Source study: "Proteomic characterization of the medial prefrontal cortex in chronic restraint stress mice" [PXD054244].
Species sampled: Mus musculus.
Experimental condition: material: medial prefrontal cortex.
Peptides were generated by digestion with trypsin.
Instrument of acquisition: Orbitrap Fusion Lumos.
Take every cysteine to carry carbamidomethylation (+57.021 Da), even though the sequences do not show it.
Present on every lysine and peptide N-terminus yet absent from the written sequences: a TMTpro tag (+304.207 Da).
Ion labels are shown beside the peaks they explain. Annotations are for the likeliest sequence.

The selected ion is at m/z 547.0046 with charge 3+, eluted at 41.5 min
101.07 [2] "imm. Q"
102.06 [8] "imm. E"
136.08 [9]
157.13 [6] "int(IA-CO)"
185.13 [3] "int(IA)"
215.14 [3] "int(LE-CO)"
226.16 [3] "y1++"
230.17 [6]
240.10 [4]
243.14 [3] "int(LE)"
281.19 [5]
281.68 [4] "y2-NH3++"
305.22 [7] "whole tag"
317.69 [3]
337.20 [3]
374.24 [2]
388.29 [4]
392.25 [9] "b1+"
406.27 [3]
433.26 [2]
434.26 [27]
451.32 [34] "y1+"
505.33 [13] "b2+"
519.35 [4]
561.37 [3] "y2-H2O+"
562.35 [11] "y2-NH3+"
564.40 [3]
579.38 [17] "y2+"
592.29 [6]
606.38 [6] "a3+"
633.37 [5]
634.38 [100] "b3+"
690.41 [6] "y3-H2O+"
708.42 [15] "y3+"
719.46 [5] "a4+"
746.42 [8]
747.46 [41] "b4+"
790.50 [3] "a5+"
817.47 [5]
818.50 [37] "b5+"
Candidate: SLEIAIEQK (0.99)
Modified residues: only the fixed ones; Molecular formula: C61[13C]14H129N13[15N]4O22; Monoisotopic mass: 1637.9849 Da; Share of listed intensity explained: 77%; Bond coverage: 8 of 8; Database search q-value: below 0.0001; Species: Mus musculus; Observed mass: 1637.992 Da; Order not shown by the fragments: none